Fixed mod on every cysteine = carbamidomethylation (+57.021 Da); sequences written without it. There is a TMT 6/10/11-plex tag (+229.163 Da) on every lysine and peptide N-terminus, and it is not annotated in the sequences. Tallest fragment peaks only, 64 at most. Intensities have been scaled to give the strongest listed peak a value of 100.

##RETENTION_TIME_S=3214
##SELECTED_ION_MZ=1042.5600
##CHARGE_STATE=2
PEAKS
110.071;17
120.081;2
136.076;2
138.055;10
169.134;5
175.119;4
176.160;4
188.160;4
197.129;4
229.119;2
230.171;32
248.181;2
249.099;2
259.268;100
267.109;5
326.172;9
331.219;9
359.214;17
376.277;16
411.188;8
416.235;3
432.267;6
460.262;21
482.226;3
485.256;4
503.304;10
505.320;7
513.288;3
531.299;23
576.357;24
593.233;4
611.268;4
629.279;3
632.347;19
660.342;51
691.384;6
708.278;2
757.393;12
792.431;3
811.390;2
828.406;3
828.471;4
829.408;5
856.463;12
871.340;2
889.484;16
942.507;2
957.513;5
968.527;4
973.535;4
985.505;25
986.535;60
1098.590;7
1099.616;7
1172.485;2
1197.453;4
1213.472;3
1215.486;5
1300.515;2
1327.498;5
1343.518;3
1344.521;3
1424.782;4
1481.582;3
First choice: ETAEPVELPPTDAEK (0.99)
Modified residues: only the fixed ones; Monoisotopic mass: 2083.1091 Da; Error: -1.7 ppm; Matched intensity: 67%; Backbone bonds with an ion: 14 of 14; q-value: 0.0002; Protein: Peptide deformylase 2 (defB, Q45495); Location: 17-31; Species: Bacillus subtilis; Neutral mass: 2083.105 Da; Order not shown by the fragments: none
Matched peaks: 169.134 int(PV-CO); 197.129 int(PV); 229.119 int(VE); 230.171 intact tag; 326.172 int(EPV); 331.219 a1; 359.214 b1; 376.277 y1; 411.188 int(PPTD); 432.267 a2; 460.262 b2; 482.226 int(PPTDA); 485.256 y7-NH3++; 503.304 a3; 505.320 y2; 513.288 b3-H2O; 531.299 b3; 576.357 y3; 611.268 int(PPTDAE); 632.347 a4; 660.342 b4; 691.384 y4; 757.393 b5; 792.431 y5; 828.471 a6; 856.463 b6; 889.484 y6; 957.513 a7; 968.527 y7-H2O; 985.505 b7; 986.535 y7; 1098.590 b8; 1099.616 y8; 1424.782 y11

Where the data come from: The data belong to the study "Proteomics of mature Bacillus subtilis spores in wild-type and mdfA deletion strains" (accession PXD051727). This one is from Bacillus subtilis PY79. Sample details: strain: PY79; material: mature spores; extract: high pH reversed-phase peptide fraction; fraction: 1. Protease for the digest: trypsin. Instrument of acquisition: Orbitrap Fusion.